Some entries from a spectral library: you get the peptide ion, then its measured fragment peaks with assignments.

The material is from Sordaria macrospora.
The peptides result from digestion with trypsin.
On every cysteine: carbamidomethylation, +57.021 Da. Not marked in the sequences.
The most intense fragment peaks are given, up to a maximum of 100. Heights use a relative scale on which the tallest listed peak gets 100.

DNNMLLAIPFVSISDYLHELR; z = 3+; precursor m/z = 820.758
175.12	3	y(1)
181.10	7	?
185.06	3	?
185.13	7	internal LA
199.18	3	internal LL-CO
211.14	2	internal IP
212.07	2	b(2)-H2O
213.05	3	b(2)-NH3
217.13	12	internal PF-CO
218.10	2	internal NM-CO
218.15	1	?
227.17	8	internal LL
230.08	34	b(2)
245.13	27	internal PF
246.09	2	internal NM
275.10	2	?
288.20	6	y(2)
292.13	16	?
298.21	22	internal LLA
301.79	3	?
309.08	1	?
316.13	2	a(3)
316.20	1	?
326.11	2	b(3)-H2O
327.09	10	b(3)-NH3
344.12	37	b(3)
344.19	14	internal PFV
358.21	3	internal MLL
359.17	2	internal NML
363.17	20	?
382.13	2	?
399.16	5	?
413.22	6	?
415.24	1	?
417.24	2	y(3)
427.23	2	?
429.25	3	internal MLLA
431.23	6	internal PFVS
448.25	2	?
458.14	3	b(4)-NH3
475.16	18	b(4)
476.25	2	?
512.24	2	?
526.20	4	?
526.30	3	?
543.22	7	?
552.07	1	?
554.20	2	?
554.30	8	y(4)
571.21	4	b(5)-NH3
588.24	7	b(5)
656.30	2	?
667.27	2	?
667.39	2	y(5)
672.40	2	?
672.56	2	?
710.33	4	?
781.37	5	?
788.92	11	?
830.45	20	y(6)
836.90	2	?
844.95	2	y(14)^2+
845.46	7	?
892.41	2	?
909.43	7	?
945.47	7	y(7)
980.46	22	?
1015.49	2	y(8)-NH3
1032.51	45	y(8)
1145.59	20	y(9)
1166.54	26	?
1232.63	54	y(10)
1279.61	7	?
1331.67	17	y(11)
1350.67	16	?
1478.74	7	y(12)
1575.81	100	y(13)
1577.80	9	?
1689.90	3	?
2191.20	3	?
2353.05	3	?
2487.99	3	?
Certainty: 0.99

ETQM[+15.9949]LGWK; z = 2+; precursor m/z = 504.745
72.74	1	?
74.06	6	imm(T)
83.13	1	?
84.04	21	imm(E-H2O)
84.08	16	imm(K-NH3)
86.10	9	imm(L/I)
96.18	1	?
101.07	30	imm(Q)
102.06	16	a(1)
119.08	2	?
126.43	1	?
126.45	1	?
126.46	1	?
129.10	30	y(1)-H2O
130.07	2	?
130.09	30	y(1)-NH3
136.08	12	?
139.09	2	?
140.07	33	?
141.82	1	?
147.11	70	y(1)
158.08	9	?
167.08	13	?
168.06	3	?
179.96	1	?
185.09	36	?
195.08	21	?
197.77	5	?
203.10	13	a(2)
212.10	8	internal TQ-H2O
213.09	24	b(2)-H2O
216.11	5	internal GW-CO
230.11	3	internal TQ
231.10	6	b(2)
233.13	3	internal M[+15.9949]L-CO
244.11	8	internal GW
257.12	6	?
259.08	10	?
261.13	3	internal M[+15.9949]L
276.10	2	internal QM[+15.9949]
280.09	2	?
288.17	2	?
295.14	2	?
297.12	12	?
298.15	3	?
315.18	3	y(2)-H2O
316.16	3	y(2)-NH3
317.17	19	?
323.14	47	?
333.19	29	y(2)
341.14	49	b(3)-H2O
344.16	2	?
348.70	3	?
349.19	3	?
351.25	2	?
355.17	2	?
372.16	2	?
380.69	7	?
390.21	100	y(3)
390.27	2	?
413.70	2	?
424.18	3	?
429.18	4	?
446.22	4	?
453.15	12	?
455.22	3	?
463.74	17	?
470.17	20	?
476.23	3	?
478.22	2	?
488.18	43	b(4)-H2O
509.27	3	?
513.28	2	?
535.25	3	?
569.31	9	?
586.33	28	y(5)-CH4SO
594.29	3	?
650.33	42	y(5)
658.28	3	b(6)-H2O
696.38	3	?
697.37	21	?
714.39	14	y(6)-CH4SO
760.38	3	?
761.36	24	y(6)-NH3
778.39	14	y(6)
961.46	2	?
Certainty: 0.99

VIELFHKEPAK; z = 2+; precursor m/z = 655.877
101.07	2	?
102.06	2	imm(E)
110.07	16	imm(H)
120.08	4	imm(F)
126.45	2	?
126.50	2	?
129.10	34	y(1)-H2O
130.09	15	y(1)-NH3
136.08	10	?
141.10	4	internal PA-CO
147.11	30	y(1)
149.34	2	?
167.08	2	?
169.10	5	internal PA
169.13	3	?
175.12	8	?
181.82	2	?
185.16	100	a(2)
186.12	8	?
187.11	4	?
187.14	23	?
197.46	5	?
200.14	3	y(2)-H2O
201.09	2	?
204.13	2	?
212.57	2	?
213.16	54	b(2)
215.14	11	internal IE-CO
218.15	7	y(2)
233.13	19	?
243.13	11	internal IE
251.49	2	?
261.13	2	?
266.16	11	internal HK
268.71	2	?
275.17	4	?
285.13	3	internal FH
315.20	51	y(3)
342.20	48	b(3)
355.20	4	y(6)^2+
356.15	2	?
356.22	2	internal IEL
377.19	3	internal HKE-H2O
395.20	6	internal HKE
426.23	18	y(4)-H2O
428.74	4	y(7)^2+
444.25	17	y(4)
452.26	2	?
455.29	9	b(4)
485.28	12	y(8)^2+
489.27	2	?
512.20	3	?
526.32	3	internal LFHK
531.79	3	?
540.80	16	y(9)-H2O^2+
541.28	2	?
542.27	13	internal FHKE
547.31	3	b(9)^2+
549.80	29	y(9)^2+
554.33	3	y(5)-H2O
570.22	5	?
572.34	22	y(5)
574.75	3	?
586.28	2	?
606.34	29	y(10)^2+
631.28	3	?
637.34	5	?
646.87	9	precursor-H2O^2+
664.37	2	?
691.39	4	y(6)-H2O
709.40	39	y(6)
739.41	6	b(6)
766.39	16	?
778.32	3	?
784.40	18	?
801.40	4	?
856.47	52	y(7)
867.51	11	b(7)
876.87	14	?
943.45	6	?
952.49	5	?
969.56	30	y(8)
978.54	14	b(8)-H2O
996.55	26	b(8)
1080.58	11	y(9)-H2O
1098.59	79	y(9)
1164.63	14	b(10)
Certainty: 0.99